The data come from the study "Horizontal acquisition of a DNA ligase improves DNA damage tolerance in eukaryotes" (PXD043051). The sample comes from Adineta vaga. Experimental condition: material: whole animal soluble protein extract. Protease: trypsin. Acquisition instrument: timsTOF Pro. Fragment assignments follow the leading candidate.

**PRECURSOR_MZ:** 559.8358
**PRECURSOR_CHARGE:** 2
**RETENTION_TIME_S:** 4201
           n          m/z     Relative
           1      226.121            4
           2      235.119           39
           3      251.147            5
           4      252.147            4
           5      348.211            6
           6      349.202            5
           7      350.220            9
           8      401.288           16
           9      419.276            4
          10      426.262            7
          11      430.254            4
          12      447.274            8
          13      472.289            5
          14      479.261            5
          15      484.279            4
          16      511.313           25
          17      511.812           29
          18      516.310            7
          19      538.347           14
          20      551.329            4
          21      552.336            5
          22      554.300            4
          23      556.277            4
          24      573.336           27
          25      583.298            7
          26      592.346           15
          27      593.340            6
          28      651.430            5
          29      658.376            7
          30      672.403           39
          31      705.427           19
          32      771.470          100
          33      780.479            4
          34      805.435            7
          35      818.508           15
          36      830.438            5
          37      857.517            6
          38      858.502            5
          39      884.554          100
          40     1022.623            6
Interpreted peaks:
- y3, 401.288
- y4, 516.310
- y5, 573.336
- y6, 672.403
- y7, 771.470
- y8, 884.554
- y9++, 511.313
- b2, 235.119
- b4, 447.274
- a4, 419.276
- prec-NH3++, 551.329
- internal HIV, 350.220
- y9++ isotope, 511.812
Best hit: PHIVVGDLLR
Confidence: very high
Mods: none; Share of listed intensity explained: 69%; Bonds covered: 7 of 9; Precursor neutral mass: 1117.657 Da; Peptide ends: one end was not made by the enzyme